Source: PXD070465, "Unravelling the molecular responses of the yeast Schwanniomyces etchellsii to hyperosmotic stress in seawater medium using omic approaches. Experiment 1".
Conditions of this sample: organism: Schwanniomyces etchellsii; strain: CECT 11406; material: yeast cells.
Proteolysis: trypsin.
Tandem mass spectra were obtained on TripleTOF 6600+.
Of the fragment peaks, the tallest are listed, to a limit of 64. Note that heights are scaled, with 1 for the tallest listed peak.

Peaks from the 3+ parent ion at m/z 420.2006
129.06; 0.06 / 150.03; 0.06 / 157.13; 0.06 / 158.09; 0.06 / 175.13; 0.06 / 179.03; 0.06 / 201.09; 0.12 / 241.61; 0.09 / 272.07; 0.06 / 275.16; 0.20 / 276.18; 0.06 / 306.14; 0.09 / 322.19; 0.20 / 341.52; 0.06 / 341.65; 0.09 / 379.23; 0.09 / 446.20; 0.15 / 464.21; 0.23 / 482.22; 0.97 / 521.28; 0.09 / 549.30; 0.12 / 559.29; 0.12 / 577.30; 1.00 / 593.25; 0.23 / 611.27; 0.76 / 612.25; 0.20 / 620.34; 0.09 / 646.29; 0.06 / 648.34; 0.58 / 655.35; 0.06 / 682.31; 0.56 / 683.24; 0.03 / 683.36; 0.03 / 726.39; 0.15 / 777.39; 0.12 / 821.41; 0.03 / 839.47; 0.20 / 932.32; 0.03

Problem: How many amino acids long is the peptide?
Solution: A total of 10 residues.

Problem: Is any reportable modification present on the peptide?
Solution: Yes, the peptide is modified: carbamidomethylation on C8.

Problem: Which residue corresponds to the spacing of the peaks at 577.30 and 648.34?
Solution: It works out to 71.04, which fits alanine (A) (residue mass 71.04).

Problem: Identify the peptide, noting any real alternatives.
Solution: KYDGIAEC(+57.02)FR (prob. 99%)

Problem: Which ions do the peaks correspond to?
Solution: b5 577.30, y3 482.22, y4 611.27, b6 648.34, y5 682.31, b4 464.21, y4-18 593.25, y2 322.19, b5-18 559.29, AE internal 201.09, b7 777.39, y4^2+ 306.14, y5^2+ 341.65